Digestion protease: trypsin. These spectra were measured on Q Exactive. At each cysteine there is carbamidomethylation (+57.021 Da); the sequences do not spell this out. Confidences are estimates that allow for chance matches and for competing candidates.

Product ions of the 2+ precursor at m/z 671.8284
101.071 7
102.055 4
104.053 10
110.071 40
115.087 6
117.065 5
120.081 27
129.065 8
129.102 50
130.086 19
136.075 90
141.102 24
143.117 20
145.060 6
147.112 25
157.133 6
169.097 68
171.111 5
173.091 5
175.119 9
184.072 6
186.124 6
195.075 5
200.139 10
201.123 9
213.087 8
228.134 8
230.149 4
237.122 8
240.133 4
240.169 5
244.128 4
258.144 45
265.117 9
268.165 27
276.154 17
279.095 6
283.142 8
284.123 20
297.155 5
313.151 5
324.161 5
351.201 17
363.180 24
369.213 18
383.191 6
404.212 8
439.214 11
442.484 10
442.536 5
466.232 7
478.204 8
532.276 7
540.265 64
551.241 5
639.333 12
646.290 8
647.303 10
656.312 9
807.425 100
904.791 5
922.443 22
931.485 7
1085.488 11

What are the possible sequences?
#1 SGIYDPAVTYEK, 99%

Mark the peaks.
102.055 (imm E), 117.065 (a2), 129.102 (y1-H2O), 130.086 (y1-NH3), 136.075 (imm Y), 141.102 (internal-PA-CO), 143.117 (internal-GI-CO), 145.060 (b2), 147.112 (y1), 169.097 (internal-PA), 171.111 (internal-GI), 201.123 (internal-VT), 213.087 (internal-DP), 230.149 (a3), 237.122 (internal-TY-CO), 240.133 (b3-H2O), 258.144 (b3), 265.117 (internal-TY), 268.165 (internal-PAV), 276.154 (y2), 279.095 (internal-YD), 284.123 (internal-DPA), 369.213 (internal-PAVT), 383.191 (internal-DPAV), 404.212 (y7++), 439.214 (y3), 532.276 (internal-PAVTY), 540.265 (y4), 639.333 (y5), 807.425 (y7), 922.443 (y8)

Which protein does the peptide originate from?
DUF4398 domain-containing protein (HMPREF9195_01441, A0AA87NM54, Treponema medium), residues 221 to 232.